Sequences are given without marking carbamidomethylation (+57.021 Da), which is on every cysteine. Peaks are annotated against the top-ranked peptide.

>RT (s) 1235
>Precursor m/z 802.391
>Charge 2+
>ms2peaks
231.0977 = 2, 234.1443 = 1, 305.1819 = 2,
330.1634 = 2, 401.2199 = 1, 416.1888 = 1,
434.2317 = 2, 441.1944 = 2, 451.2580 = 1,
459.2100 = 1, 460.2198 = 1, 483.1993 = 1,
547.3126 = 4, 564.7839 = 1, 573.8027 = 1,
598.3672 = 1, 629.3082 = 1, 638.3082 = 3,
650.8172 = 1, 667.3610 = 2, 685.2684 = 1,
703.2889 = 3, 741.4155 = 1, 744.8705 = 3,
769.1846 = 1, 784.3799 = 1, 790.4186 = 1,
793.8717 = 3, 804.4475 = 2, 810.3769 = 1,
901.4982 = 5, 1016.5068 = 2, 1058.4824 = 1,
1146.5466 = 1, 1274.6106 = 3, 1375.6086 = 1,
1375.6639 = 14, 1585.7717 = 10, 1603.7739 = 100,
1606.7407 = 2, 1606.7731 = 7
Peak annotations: 234.14 y2; 305.18 y3; 330.16 b3; 434.23 y4; 441.19 b4-H2O; 451.26 y8 2+; 459.21 b4; 547.31 y5; 564.78 y10-NH3 2+; 629.31 y11-NH3 2+; 685.27 b6-H2O; 703.29 b6; 744.87 y13 2+; 793.87 prec-NH3 2+; 804.45 y7; 901.50 y8; 1016.51 y9; 1274.61 y11; 1375.66 y12; 1603.77 prec
Likeliest peptide: DLTEEDPKEIEASK
Est. probability: 99%
Modifications: none; Elemental formula: C67H110N16O29; Monoisotopic mass: 1602.7625 Da; Backbone bonds with an ion: 11 of 13; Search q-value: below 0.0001; Protein's organism: Brucella abortus; Neutral mass: 1602.767 Da

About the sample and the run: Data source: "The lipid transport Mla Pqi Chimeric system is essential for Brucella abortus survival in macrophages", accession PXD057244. Sample from Brucella abortus. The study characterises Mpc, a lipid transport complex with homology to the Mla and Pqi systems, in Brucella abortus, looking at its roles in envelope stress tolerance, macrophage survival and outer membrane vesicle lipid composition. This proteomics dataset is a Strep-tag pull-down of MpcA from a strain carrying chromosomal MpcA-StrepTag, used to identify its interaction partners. The sample: material: cell lysate; extract: Strep-tag affinity pull-down of MpcA (MagStrep XT beads). Digested with trypsin. Analysis was carried out on timsTOF Pro.